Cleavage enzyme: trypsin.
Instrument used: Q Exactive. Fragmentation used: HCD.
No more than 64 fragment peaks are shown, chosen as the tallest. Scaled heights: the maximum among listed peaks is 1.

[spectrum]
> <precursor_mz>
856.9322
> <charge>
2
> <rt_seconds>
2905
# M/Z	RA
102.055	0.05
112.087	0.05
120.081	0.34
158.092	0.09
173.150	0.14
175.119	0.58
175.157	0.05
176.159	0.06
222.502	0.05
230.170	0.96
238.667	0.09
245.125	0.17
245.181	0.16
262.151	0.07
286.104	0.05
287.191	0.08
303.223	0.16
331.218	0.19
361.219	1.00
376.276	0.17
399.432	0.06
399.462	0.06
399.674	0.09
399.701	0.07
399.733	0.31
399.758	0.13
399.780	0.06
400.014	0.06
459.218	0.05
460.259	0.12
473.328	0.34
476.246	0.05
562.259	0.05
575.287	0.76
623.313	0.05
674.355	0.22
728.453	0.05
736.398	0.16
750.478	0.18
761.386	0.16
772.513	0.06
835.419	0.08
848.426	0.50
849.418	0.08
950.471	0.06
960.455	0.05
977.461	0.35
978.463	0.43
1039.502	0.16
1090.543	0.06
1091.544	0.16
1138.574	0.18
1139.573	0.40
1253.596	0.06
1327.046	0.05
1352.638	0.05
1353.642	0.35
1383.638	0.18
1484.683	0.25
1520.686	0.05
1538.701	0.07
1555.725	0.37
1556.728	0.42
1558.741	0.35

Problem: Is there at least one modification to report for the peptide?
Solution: Yes, a TMT 6/10/11-plex tag on the N-terminus.

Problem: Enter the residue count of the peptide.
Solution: 13 residues.

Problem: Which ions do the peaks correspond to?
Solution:
* 102.055 = imm E
* 112.087 = imm R-NH3
* 120.081 = imm F
* 158.092 = y(1)-NH3
* 175.119 = y(1)
* 230.170 = tag ion
* 245.125 = y(2)-NH3
* 262.151 = y(2)
* 303.223 = a(1)
* 331.218 = b(1)
* 361.219 = y(3)
* 459.218 = y(4)-NH3
* 460.259 = b(2)
* 476.246 = y(4)
* 575.287 = b(3)
* 623.313 = y(5)
* 674.355 = b(4)
* 736.398 = y(6)
* 761.386 = b(5)
* 848.426 = b(6)
* 977.461 = b(7)
* 978.463 = b(7) iso1
* 1039.502 = y(9)
* 1090.543 = b(8)
* 1138.574 = y(10)
* 1253.596 = y(11)
* 1352.638 = b(10)

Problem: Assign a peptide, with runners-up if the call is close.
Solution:
  [TMT6plex]-TEDVSSEIFDVSR (prob. 99%)

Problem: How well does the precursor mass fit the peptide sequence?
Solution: The error is +1.8 ppm relative to the theoretical m/z of 856.9307.

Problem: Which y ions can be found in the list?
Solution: y1, y2, y3, y4, y5, y6, y9, y10 and y11.

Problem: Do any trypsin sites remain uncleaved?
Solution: Count: 0.

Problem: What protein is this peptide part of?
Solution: TSC22 domain family, member 2 (Tsc22d2, D3ZDW3), residues 41 to 53.